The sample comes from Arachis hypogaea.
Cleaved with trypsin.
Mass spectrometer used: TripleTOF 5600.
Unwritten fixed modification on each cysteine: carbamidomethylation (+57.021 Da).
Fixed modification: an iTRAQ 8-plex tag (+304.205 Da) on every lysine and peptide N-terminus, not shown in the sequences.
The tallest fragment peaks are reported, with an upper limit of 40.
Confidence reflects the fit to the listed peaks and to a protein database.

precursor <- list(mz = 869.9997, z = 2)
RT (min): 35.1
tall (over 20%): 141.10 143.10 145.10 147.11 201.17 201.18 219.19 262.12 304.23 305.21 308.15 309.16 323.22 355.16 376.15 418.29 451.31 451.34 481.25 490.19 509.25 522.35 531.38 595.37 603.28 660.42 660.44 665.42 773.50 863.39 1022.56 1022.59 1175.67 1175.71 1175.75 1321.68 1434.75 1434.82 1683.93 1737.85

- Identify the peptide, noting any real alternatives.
  LLELGEDVDK (99%)

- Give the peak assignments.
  [(305.21, "intact tag"), (418.29, "b1"), (451.31, "y1"), (531.38, "b2"), (660.42, "b3"), (665.42, "y3"), (773.50, "b4"), (1321.68, "y9")]